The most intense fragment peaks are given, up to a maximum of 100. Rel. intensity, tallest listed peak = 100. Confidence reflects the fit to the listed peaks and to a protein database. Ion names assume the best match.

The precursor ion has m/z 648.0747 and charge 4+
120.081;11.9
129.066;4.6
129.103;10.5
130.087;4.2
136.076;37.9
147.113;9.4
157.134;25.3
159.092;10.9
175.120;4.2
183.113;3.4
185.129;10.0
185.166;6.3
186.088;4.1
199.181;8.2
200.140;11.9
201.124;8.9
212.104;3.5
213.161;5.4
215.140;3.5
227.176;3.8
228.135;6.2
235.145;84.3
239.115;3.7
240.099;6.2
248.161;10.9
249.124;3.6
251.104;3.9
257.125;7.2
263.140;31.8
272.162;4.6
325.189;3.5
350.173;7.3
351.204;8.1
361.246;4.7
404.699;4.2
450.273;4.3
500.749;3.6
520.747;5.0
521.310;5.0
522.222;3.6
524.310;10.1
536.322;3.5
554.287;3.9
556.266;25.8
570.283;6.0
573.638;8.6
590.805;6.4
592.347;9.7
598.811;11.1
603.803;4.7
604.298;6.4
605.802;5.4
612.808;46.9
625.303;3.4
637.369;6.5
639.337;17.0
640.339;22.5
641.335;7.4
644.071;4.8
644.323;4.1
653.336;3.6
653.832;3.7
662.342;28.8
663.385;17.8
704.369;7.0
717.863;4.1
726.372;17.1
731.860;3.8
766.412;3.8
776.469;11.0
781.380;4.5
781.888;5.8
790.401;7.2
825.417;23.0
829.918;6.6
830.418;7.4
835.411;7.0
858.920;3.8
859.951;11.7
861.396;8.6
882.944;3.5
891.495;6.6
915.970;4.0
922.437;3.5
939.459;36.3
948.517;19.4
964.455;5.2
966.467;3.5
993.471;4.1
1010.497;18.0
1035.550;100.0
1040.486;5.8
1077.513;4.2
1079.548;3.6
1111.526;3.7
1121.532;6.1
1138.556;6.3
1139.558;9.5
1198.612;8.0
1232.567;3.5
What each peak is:
b11++	612.808
immonium Y	136.076
y7	939.459
b12++	662.342
b10++	556.266
a2	157.134
y6	825.417
y8	1010.497
b13++	726.372
y5	639.337
y2	248.161
immonium W	159.092
y1-H2O	129.103
y4	524.310
b2	185.129
y1	147.113
b14++	790.401
b11-NH3++	604.298
y9	1138.556
y9-NH3	1121.532
b14-NH3++	781.888
b11-H2O++	603.803
y3	361.246
b3	272.162
b20+++	781.380
y6-NH3++	404.699
y1-NH3	130.087
y8-NH3	993.471
b13-NH3++	717.863
b12-NH3++	653.832
b10	1111.526
b12-H2O++	653.336
y7-NH3	922.437
b16++	882.944
y10-NH3++	625.303
Candidate: ALSMKHEEGQLVQQANWDYLTK
How sure: 99%
Close rivals: none
Mods: none; Chemical formula: C114H177N31O36S; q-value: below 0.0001; Residues the ladder does not order: A1-L2, M4-Q10

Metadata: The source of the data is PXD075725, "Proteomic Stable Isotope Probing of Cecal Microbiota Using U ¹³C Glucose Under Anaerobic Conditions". Experimental condition: organism: mouse cecal microbiota; treatment: 100% U-13C glucose labelling; medium: deoxygenated M9 medium with 0.3 g/L sodium thioglycolate; setting: anaerobic incubation. Cleaved with trypsin. Spectra were recorded on Orbitrap Fusion Lumos using HCD fragmentation.